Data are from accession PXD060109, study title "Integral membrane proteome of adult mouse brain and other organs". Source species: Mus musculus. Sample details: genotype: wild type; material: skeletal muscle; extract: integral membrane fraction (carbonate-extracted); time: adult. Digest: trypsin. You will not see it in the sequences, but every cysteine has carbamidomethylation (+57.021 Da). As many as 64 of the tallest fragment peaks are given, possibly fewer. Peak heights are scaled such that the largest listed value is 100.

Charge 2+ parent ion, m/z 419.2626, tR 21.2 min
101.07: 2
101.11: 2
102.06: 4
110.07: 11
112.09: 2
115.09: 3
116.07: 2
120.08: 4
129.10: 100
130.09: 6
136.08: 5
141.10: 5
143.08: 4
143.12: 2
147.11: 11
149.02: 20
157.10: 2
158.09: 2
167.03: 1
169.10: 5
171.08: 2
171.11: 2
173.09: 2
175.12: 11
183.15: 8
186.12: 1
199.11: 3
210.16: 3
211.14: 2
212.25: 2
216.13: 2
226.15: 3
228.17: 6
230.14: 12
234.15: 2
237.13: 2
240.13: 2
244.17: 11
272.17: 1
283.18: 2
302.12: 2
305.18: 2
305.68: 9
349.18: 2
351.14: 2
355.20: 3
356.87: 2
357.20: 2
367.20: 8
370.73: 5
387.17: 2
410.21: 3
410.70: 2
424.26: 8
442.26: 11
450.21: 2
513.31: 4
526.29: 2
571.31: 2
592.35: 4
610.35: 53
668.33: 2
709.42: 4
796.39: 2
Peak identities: 147.11 -> y1 +K, 244.17 -> y2 +P, 442.26 -> y4 +PT, 513.31 -> y5 +A, 610.35 -> y6 +P, 305.68 -> y6^2, 709.42 -> y7 +V, 228.17 -> b2 +KV, 129.10 -> y1-H2O, 130.09 -> y1-NH3, 226.15 -> y2-H2O, 424.26 -> y4-H2O, 592.35 -> y6-H2O, 210.16 -> b2-H2O, 211.14 -> b2-NH3, 101.11 -> a1, 367.20 -> internal PAPT
Potential peptides:
* KVPAPTPK (99%)
PTMs: none
Monoisotopic mass: 836.5120 Da
Precursor error: -1.6 ppm
Matched intensity: 60%
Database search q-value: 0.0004
Protein match: Titin (Ttn, A2ASS6)
Residues: 10948-10955
Organism: Mus musculus